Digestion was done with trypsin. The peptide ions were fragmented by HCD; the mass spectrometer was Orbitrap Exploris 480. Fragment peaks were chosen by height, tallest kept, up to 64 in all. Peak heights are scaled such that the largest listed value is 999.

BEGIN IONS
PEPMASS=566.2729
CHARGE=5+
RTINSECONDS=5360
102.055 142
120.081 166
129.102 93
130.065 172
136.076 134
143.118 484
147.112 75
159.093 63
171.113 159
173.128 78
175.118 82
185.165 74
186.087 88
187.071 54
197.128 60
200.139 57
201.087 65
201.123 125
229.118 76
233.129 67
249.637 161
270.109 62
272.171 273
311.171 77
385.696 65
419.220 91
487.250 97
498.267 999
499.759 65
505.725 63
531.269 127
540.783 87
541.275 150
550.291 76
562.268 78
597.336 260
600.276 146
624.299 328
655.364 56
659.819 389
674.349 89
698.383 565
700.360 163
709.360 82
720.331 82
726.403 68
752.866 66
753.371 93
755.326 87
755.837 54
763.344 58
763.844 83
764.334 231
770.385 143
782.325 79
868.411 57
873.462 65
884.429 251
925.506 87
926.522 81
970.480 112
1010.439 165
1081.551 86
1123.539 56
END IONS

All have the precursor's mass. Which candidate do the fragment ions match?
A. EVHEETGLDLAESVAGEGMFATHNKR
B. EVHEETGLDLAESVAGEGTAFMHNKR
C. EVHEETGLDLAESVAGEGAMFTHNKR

Answer: A (EVHEETGLDLAESVAGEGMFATHNKR).

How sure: 99%
Marked peaks:
mz,ion
102.06,a1
120.08,imm. F
175.12,y1
201.12,a2
229.12,b2
505.73,b9 2+
531.27,y9 2+
562.27,b10 2+
624.30,y11 2+
655.36,y5
659.82,y12 2+
709.36,y13 2+
726.40,y6
752.87,y14 2+
753.37,y14 2+ iso1
782.33,b7
873.46,y7
1010.44,b9
1123.54,b10
Apparently also in the isolation window: M(+15.99)PLNQVANITVPEPR, 3+, precursor 565.63. Ions: y2 272.17, y4 498.27, y5 597.34, b5 600.28, y6 698.38, b7 770.39, b8 884.43, y8 925.51